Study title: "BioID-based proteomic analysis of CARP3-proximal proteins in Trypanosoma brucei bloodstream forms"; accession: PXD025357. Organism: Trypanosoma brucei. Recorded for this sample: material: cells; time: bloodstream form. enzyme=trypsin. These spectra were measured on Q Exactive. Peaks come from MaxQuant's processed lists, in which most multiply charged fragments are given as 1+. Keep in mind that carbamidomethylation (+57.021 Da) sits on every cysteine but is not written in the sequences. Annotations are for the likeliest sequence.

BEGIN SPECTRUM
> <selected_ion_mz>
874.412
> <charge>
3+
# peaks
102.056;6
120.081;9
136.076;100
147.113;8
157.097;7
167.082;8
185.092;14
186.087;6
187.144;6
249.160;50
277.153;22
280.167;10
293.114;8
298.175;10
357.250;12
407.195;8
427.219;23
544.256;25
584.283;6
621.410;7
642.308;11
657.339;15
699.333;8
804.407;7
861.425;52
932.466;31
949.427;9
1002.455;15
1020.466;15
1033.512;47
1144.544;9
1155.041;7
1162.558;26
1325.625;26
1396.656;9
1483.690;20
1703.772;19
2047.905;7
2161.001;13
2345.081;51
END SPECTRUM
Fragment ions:
147.113: y(1) +K
407.195: y(3) +EM
544.256: y(4) +H
657.339: y(5) +L
804.407: y(6) +F
861.425: y(7) +G
932.466: y(8) +A
1033.512: y(9) +T
1162.558: y(10) +E
1325.625: y(11) +Y
1396.656: y(12) +A
1483.690: y(13) +S
1703.772: y(15) +GY
2047.905: y(18) +ESQ
2161.001: y(19) +L
2345.081: y(21) +PS
277.153: b(2) +IY
1144.544: y(10)-18
249.160: a(2)
157.097: internal PS-28
167.082: internal PS-18
185.092: internal PS
186.087: internal QG
280.167: internal PSL-18
293.114: internal YE
298.175: internal PSL
427.219: internal PSLE
642.308: internal PSLESQ
102.056: immonium E
120.081: immonium F
136.076: immonium Y
Top candidate: IYPSLESQGYSAYETAGFLHEMK
Assignment confidence: 0.99
Modifications: none | Share of listed intensity explained: 89% | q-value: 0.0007 | From protein: Ubiquitin-like 1-activating enzyme E1A (Tb09.211.3610, Q38DE8) | Location: 317-339 | Species: Trypanosoma brucei